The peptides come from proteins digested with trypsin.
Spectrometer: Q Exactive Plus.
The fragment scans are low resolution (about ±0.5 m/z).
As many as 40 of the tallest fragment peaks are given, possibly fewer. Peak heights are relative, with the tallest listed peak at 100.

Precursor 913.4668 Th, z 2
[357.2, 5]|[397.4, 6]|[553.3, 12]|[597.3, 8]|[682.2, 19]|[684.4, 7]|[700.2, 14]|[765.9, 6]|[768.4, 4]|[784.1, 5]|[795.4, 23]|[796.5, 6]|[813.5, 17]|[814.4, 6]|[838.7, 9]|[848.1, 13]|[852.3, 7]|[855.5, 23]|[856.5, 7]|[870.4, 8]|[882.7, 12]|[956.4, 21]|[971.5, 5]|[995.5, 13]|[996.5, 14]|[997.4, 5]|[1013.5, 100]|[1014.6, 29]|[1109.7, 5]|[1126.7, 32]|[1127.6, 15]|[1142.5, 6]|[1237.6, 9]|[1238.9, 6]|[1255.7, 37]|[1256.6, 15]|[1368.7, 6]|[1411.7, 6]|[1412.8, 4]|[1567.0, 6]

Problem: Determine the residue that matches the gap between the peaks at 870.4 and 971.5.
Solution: The observed gap, 101.1, agrees with the residue mass of threonine (T), 101.0.

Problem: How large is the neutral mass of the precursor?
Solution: 1824.919 Da, i.e. (m/z − 1.00728) × 2.

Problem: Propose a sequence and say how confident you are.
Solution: LGADTIEIGTGNSSIHQL
Chance of being right: 99%

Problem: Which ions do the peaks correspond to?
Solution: y10 at 1013.5; y12 at 1255.7; y11 at 1126.7; y10+i at 1014.6; y8 at 855.5; b8-H2O at 795.4; y9 at 956.4; b7-H2O at 682.2; b8 at 813.5; y11+i at 1127.6; y12+i at 1256.6; b7 at 700.2; y10-NH3 at 996.5; y10-H2O at 995.5; b17^2 or y17-H2O^2 at 848.1; b6-H2O at 553.3; y12-H2O at 1237.6; y5 at 597.3; b9 at 870.4; y8+i at 856.5; b9-H2O at 852.3; y6 at 684.4; b8+i at 814.4; y3 at 397.4; b8-H2O+i at 796.5; b15-H2O at 1411.7; y13 at 1368.7; b12 at 1142.5; b4 at 357.2; y10-NH3+i at 997.4; y11-NH3 at 1109.7; b10 at 971.5

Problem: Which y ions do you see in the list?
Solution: y3, y5, y6, y8, y9, y10, y11, y12 and y13.

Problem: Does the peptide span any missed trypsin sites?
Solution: The peptide contains none.

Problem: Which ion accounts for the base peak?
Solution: m/z 1013.5 corresponds to y10, i.e. the last 10 residues (GTGNSSIHQL), charge 1+.

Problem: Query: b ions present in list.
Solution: b4, b7, b8, b9, b10 and b12.